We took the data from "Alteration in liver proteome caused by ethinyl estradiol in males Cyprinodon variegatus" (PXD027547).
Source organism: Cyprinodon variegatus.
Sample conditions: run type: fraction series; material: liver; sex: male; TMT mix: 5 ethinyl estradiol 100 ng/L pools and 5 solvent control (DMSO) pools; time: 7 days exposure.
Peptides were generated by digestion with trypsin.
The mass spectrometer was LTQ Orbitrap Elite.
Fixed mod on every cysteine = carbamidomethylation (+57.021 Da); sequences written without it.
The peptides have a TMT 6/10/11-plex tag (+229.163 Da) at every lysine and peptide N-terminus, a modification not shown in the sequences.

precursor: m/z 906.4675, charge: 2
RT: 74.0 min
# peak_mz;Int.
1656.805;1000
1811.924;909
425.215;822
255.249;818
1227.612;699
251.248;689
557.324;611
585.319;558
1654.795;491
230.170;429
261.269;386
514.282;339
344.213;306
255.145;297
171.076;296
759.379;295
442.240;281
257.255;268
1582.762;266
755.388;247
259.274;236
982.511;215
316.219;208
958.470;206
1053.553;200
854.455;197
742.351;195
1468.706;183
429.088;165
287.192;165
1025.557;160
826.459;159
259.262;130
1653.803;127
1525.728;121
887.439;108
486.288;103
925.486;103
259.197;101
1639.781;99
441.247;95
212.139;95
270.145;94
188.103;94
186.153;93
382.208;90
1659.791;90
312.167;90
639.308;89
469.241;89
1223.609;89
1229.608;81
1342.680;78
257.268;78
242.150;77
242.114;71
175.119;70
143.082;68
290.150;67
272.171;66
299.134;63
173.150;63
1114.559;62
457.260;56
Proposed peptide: GGP[Oxidation]GAP[Oxidation]GVAGAP[Oxidation]GFP[Oxidation]GPR
Confidence: likely
Interpreted peaks:
y1	175.119
y2	272.171
y4	442.240
y7	759.379
y9	887.439
y10	958.470
y12	1114.559
y13	1227.612
y16	1468.706
y17	1525.728
b1	287.192
b2	344.213
b3	457.260
b4	514.282
b5	585.319
b7	755.388
b8	854.455
b9	925.486
b10	982.511
b11	1053.553
b13	1223.609
y2-NH3	255.145
y3-NH3	312.167
y4-NH3	425.215
y7-NH3	742.351
a1	259.197
a2	316.219
a4	486.288
a5	557.324
a8	826.459
a11	1025.557
precursor	1811.924
GP[Oxidation]-CO internal	143.082
GP[Oxidation] internal	171.076
P[Oxidation]GA internal	242.114
P[Oxidation]GV internal	270.145
GP[Oxidation]GA internal	299.134
P[Oxidation]GVAGA internal	469.241
tag ion	230.170